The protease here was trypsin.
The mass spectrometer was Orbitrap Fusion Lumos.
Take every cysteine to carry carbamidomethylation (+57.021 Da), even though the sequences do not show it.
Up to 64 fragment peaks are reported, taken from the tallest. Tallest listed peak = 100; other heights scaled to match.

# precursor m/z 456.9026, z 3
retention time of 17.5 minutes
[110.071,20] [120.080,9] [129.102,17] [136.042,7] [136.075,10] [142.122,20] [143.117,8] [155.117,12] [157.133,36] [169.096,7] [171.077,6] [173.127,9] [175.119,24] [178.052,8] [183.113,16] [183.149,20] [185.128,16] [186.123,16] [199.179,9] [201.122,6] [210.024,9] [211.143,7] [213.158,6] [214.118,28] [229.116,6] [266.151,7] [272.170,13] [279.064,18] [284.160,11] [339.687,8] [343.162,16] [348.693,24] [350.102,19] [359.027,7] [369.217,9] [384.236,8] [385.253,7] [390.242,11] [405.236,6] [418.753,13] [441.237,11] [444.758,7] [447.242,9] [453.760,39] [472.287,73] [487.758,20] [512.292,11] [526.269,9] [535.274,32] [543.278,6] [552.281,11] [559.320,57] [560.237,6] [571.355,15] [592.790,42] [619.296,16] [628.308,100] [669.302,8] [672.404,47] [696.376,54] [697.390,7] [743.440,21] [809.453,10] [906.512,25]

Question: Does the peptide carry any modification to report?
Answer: Yes (dioxidation on M4).

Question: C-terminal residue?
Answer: The residue is arginine (R).

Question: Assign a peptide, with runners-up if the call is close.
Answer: IADM[Dioxidation]PLHSPLSR
Certainty: 0.90

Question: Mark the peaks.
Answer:
H immonium: 110.071
a2: 157.133
int. LS-CO: 173.127
y1: 175.119
int. LS-H2O: 183.113
int. PL-CO: 183.149
b2: 185.128
int. LS: 201.122
int. PL: 211.143
int. DM[Dioxidation]: 279.064
y6-H2O 2+: 339.687
y6 2+: 348.693
int. ADM[Dioxidation]: 350.102
y7 2+: 405.236
y8-H2O 2+: 444.758
y8 2+: 453.760
y4: 472.287
y9-H2O 2+: 526.269
y9 2+: 535.274
y5: 559.320
b5: 560.237
y10 2+: 592.790
y11-H2O 2+: 619.296
y11 2+: 628.308
y6: 696.376
y7: 809.453
y8: 906.512

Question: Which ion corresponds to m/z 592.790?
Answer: The ion at m/z 592.790 is y10 2+, corresponding to the last 10 residues (DMPLHSPLSR), charge 2+.